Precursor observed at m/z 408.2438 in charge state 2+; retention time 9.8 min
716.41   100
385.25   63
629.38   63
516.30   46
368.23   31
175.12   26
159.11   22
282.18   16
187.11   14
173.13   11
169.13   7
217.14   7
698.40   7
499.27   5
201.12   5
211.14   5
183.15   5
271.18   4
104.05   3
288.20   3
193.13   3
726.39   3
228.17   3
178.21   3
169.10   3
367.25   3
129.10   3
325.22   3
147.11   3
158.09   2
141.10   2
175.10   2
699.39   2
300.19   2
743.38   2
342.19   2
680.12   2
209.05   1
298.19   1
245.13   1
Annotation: y1 at 175.12, y2 at 288.20, y3 at 385.25, y4 at 516.30, y5 at 629.38, y6 at 716.41, b2 at 187.11, b3 at 300.19, y1-NH3 at 158.09, y2-NH3 at 271.18, y3-H2O at 367.25, y3-NH3 at 368.23, y4-NH3 at 499.27, y6-H2O at 698.40, y6-NH3 at 699.39, b2-H2O at 169.10, b3-H2O at 282.18, a2 at 159.11, int. SL-CO at 173.13, int. PL-CO at 183.15, int. SL at 201.12, int. PL at 211.14, int. LM-CO at 217.14, int. LM at 245.13, int. LMP at 342.19, Imm-M at 104.05
Peptide: VSLMPLR (confident)
Chemical formula: C36H66N10O9S
Matched intensity: 92%
Backbone bonds with an ion: 6 of 6
Measured neutral mass: 814.473 Da

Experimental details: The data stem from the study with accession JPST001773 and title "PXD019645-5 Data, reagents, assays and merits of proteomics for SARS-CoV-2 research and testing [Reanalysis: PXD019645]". The proteins were cleaved with trypsin. Acquired on Orbitrap Fusion Lumos.